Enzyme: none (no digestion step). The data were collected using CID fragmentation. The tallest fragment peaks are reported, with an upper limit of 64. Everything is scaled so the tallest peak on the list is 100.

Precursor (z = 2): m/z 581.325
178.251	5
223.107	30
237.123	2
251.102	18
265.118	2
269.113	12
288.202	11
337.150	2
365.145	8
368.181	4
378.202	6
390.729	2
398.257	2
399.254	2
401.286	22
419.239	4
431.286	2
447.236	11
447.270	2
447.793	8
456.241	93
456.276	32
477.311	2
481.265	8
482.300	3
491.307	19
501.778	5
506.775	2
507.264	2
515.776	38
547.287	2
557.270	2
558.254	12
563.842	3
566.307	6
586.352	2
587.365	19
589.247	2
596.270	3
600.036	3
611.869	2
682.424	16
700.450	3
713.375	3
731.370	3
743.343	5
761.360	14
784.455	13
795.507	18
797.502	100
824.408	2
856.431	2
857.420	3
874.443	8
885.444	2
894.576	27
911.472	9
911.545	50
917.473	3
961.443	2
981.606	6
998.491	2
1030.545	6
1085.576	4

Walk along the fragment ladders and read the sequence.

A precursor at m/z 581.325 with charge 2+ means a neutral mass of 1160.635 Da.

y-ion ladder, read starting at the C-terminus, from H2O plus a proton (19.018):
y2 288.202: +269.184 = perhaps L/I + R (order unknown)
y3 401.286: +113.084 = L/I
y4 587.365: +186.079 = W
y5 700.450: +113.085 = L/I
y6 797.502: +97.052 = P
y7 911.545: +114.043 = N
Beyond the last y ion, up to the whole peptide (MH+): 250.10 = perhaps S + Y (order unknown)

b series, read from the N-terminus, beginning at a proton (1.007):
b2 251.102: +250.095 = perhaps C + F, or S + Y (order unknown)
b3 365.145: +114.043 = N
b 761.360: +396.215 = an unassigned stretch
b 874.443: +113.083 = L/I
b 1030.545: +156.102 = R
Beyond the last b ion, up to the whole peptide (MH+, less water): 113.09 = L/I

That gives [250.095]NPLWLRL; these steps do not settle the rest. I and L are not distinguished.

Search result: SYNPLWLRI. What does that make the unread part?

250.095: SY, 250.095 by calculation
Peptide mass: 1160.634 Da (calculated).

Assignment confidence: almost certain, 99%
Marked peaks: 223.107 a2, 251.102 b2, 288.202 y2, 337.150 a3, 365.145 b3, 399.254 y6^2, 401.286 y3, 456.276 y7^2, 506.775 b8-18^2, 507.264 b8-17^2, 515.776 b8^2, 557.270 b5-18, 558.254 b5-17, 587.365 y4, 700.450 y5, 743.343 b6-18, 761.360 b6, 797.502 y6, 856.431 b7-18, 857.420 b7-17, 874.443 b7, 911.545 y7, 1030.545 b8
Apparently also in the isolation window: REILGIIVSY, charge 2, m/z 581.85; its peaks: 269.113 y2, 368.181 y3, 481.265 y4, 682.424 b6, 795.507 b7, 894.576 b8, 981.606 b9